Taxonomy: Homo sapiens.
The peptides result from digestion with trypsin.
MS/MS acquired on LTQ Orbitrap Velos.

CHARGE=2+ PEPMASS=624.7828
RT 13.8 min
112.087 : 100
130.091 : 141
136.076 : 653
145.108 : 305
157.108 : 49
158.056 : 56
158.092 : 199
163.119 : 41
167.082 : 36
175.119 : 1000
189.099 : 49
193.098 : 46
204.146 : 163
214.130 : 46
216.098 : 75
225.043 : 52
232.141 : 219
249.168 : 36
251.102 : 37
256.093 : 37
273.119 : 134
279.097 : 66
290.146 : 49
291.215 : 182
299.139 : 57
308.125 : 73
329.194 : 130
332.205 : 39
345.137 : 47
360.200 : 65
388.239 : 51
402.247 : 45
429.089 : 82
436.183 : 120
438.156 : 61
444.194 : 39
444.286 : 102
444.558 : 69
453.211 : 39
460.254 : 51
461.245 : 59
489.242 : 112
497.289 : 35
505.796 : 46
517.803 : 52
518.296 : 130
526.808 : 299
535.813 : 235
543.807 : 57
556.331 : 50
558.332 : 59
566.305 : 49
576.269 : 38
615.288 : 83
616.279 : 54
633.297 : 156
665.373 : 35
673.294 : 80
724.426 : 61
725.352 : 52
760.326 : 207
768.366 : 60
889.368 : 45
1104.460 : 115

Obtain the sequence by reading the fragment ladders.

The uncharged mass of the precursor at m/z 624.7828 (2+) is 1247.551 Da.

y series | from C-terminus | start H2O + H+ (19.018):
y1 175.119: +156.101 = R
y2 290.146: +115.027 = D
y3 453.211: +163.065 = Y
y4 616.279: +163.068 = Y
y5 673.294: +57.015 = G
y6 760.326: +87.032 = S
y7 889.368: +129.042 = E
From: last y ion; to: whole peptide (MH+); difference: 359.19 = maybe N + T, or Q + S, after taking off the terminal +144.10; order not shown

Stepping through the b ions from the N-terminus, beginning from a proton (1.007):
b1 232.141: +231.134 = S with the terminal +144.10
b2 360.200: +128.059 = Q
b3 489.242: +129.042 = E
b4 576.269: +87.027 = S
b5 633.297: +57.028 = G

The peptide matched here is [iTRAQ4plex]-SQESGYYDR; its mass is calculated as 1247.554 Da.

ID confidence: secure, 99%
Peak labels: 112.09 = immonium R-17, 136.08 = immonium Y, 145.11 = whole tag, 157.11 = y1-18, 158.09 = y1-17, 175.12 = y1, 204.15 = a1, 232.14 = b1, 251.10 = internal YD-28, 273.12 = y2-17, 279.10 = internal YD, 290.15 = y2, 308.13 = internal SGY, 332.21 = a2, 360.20 = b2, 436.18 = y3-17, 453.21 = y3, 461.25 = a3, 489.24 = b3, 576.27 = b4, 615.29 = b5-18, 616.28 = y4, 633.30 = b5, 673.29 = y5, 760.33 = y6, 889.37 = y7